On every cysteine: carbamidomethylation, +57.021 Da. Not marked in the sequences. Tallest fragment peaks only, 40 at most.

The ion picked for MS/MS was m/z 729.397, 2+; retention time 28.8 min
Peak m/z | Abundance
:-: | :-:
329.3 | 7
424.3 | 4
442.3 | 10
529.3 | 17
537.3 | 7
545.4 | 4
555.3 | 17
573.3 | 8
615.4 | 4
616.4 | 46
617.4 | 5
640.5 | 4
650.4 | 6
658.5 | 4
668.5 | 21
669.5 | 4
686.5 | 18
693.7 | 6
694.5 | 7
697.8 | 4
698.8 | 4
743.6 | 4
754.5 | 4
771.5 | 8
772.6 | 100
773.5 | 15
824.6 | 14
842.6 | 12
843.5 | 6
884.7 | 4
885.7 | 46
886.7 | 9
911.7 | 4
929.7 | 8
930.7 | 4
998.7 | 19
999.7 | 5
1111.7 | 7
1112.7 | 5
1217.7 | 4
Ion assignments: 529.3 -> y5, 616.4 -> y6 +S, 772.6 -> y8 +GV, 885.7 -> y9 +L, 998.7 -> y10 +L, 573.3 -> b6, 686.5 -> b7 +L, 743.6 -> b8 +G, 842.6 -> b9 +V, 929.7 -> b10 +S, 424.3 -> y4-H2O, 754.5 -> y8-H2O, 555.3 -> b6-H2O, 668.5 -> b7-H2O, 824.6 -> b9-H2O, 911.7 -> b10-H2O, 545.4 -> a6, 658.5 -> a7, 442.3 -> y4 or b5-H2O, 617.4 -> y6 M+1, 669.5 -> b7-H2O M+1, 773.5 -> y8 M+1, 843.5 -> b9 M+1, 886.7 -> y9 M+1, 930.7 -> b10 M+1, 999.7 -> y10 M+1
Proposed peptide: SDGSLLLGVSSLSGR(+10) 99%
Formula: C54[13C]6H106N14[15N]4O23
Matched intensity: 84%
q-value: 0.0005
Protein match: Methylosome protein WDR77 (Wdr77, Q99J09)
Species: Mus musculus
Observed mass: 1456.779 Da

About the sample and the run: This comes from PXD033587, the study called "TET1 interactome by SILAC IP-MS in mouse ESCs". The analysed material came from Mus musculus. Experimental condition: material: embryonic stem cells; silac mix: empty vector IP (light) vs Tet1 FLAG IP (heavy). Proteins were cut into peptides with trypsin. Instrument: LTQ Orbitrap Velos (fragmentation by CID). Fragments were measured at unit resolution, so match them within 0.5 m/z.